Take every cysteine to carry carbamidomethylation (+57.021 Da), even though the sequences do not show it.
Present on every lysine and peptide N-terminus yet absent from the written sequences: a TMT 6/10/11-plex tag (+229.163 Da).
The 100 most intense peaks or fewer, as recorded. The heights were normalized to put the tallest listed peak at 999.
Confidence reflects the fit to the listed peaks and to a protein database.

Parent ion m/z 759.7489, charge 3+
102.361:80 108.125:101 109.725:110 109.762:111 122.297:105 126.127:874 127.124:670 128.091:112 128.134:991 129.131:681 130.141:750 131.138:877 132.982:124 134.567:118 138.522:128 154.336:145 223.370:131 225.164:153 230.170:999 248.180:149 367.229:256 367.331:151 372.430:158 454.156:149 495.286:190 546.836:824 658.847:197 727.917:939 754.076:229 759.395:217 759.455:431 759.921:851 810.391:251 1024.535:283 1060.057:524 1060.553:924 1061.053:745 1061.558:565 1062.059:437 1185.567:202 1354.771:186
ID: HQEGEIFDTEKEK, 90%
Molecular formula: C92[13C]12H164N21[15N]3O32
Precursor error: -0.4 ppm
From protein: 60S ribosomal protein L6 (A0ABI7Y2M1)
Organism: Felis catus
Precursor neutral mass: 2276.225 Da
Assignments:
- y5++, 546.836
- y7+, 1354.771
- b1+, 367.229
- b2+, 495.286
- b5+, 810.391
- b8+, 1185.567
- precursor-NH3+++, 754.076
- intact tag, 230.170
- tag reporter, 126.127
- tag reporter, 127.124
- tag reporter, 128.134
- tag reporter, 129.131
- tag reporter, 130.141
- tag reporter, 131.138

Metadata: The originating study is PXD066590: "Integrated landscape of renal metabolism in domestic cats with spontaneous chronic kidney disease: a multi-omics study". Sample source (organism): Felis catus. The study profiles metabolic reprogramming in the kidneys of domestic cats with spontaneous chronic kidney disease, comparing healthy controls, early-stage (IRIS 1/2) and late-stage (IRIS 3/4) CKD. Renal cortex and medulla proteomes were measured with TMT 6-plex multiplexing, with pooled reference channels in every set, alongside serum metabolomics and tissue RNA-seq. Sample details: material: kidney cortex. Enzymatic digestion was performed using trypsin. Measurements were performed with Orbitrap Fusion Lumos as the instrument.